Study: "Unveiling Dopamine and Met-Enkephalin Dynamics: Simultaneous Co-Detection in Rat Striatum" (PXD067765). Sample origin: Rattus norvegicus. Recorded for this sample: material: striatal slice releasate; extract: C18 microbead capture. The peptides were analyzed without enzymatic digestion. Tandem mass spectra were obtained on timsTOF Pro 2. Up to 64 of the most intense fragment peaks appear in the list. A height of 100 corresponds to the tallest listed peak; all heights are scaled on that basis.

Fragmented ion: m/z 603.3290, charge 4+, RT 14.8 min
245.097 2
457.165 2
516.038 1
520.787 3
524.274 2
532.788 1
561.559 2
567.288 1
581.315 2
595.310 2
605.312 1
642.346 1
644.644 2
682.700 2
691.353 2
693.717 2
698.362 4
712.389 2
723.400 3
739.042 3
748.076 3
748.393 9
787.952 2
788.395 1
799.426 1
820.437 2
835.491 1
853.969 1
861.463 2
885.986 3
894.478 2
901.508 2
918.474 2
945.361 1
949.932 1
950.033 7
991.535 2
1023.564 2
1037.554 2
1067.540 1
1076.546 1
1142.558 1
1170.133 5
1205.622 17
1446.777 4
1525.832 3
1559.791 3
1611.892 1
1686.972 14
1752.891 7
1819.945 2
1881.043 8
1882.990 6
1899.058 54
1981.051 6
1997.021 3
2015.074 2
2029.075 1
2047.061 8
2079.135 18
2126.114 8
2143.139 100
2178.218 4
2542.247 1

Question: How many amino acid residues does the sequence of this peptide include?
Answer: Length: 22 residues.

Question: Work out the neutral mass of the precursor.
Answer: It comes to 2409.287 Da, via (m/z − 1.00728) × 4.

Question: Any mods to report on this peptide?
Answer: Yes, this peptide carries oxidation on M5.

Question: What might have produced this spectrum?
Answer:
  APVPM[+15.9949]PDLKNVRSKIGSTENLK - 99%

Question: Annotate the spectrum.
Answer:
  691.353 y6
  861.463 y8
  723.400 y13(2+)
  1686.972 y15
  901.508 y16(2+)
  1899.058 y17
  950.033 y17(2+)
  1023.564 y18(2+)
  682.700 y18(3+)
  2143.139 y19
  748.076 y20(3+)
  1170.133 y21(2+)
  835.491 y15-17(2+)
  1881.043 y17-18
  2029.075 y18-17
  2079.135 y19-64
  2126.114 y19-17
  2178.218 y20-64
  1067.540 b20-17(2+)
  245.097 int. PM[+15.9949]

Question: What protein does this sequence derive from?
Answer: Microtubule-associated protein tau (Mapt, P19332), residues 557 to 578; number of other genes with the same peptide: 1.

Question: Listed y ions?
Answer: y6, y8, y13, y15, y16, y17, y18, y19, y20 and y21.

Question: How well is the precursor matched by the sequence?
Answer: Theory gives m/z 603.3335; the error is then -7.5 ppm.

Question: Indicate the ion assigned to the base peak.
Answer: m/z 2143.139 is identified as y19, representing the last 19 residues (PMPDLKNVRSKIGSTENLK), charge 1+.